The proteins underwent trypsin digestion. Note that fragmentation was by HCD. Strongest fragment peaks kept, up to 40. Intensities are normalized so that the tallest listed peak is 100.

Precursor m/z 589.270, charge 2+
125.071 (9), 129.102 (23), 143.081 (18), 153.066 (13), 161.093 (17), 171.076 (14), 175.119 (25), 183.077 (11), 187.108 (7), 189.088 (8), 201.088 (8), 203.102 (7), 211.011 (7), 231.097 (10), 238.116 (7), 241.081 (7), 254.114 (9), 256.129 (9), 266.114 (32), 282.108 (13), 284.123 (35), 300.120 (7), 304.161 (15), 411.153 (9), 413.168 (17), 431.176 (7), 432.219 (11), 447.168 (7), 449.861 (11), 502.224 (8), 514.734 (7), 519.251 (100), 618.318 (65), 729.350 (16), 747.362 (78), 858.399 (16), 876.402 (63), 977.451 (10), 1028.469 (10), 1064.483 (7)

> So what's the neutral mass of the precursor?
Mass (neutral) 1176.525 Da, computed as (m/z − 1.00728) × 2.

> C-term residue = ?
Arginine, symbol R.

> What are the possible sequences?
1. [Acetyl]-ASTEEVSQER (99%)

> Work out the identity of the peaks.
- 175.119: y1
- 304.161: y2
- 432.219: y3
- 519.251: y4
- 618.318: y5
- 747.362: y6
- 876.402: y7
- 977.451: y8
- 1064.483: y9
- 201.088: b2
- 431.176: b4
- 502.224: y4-NH3
- 729.350: y6-H2O
- 858.399: y7-H2O
- 183.077: b2-H2O
- 284.123: b3-H2O
- 413.168: b4-H2O
- 161.093: internal ST-CO
- 171.076: internal ST-H2O
- 187.108: internal VS
- 189.088: internal ST
- 203.102: internal TE-CO
- 231.097: internal TE
- 447.168: internal STEE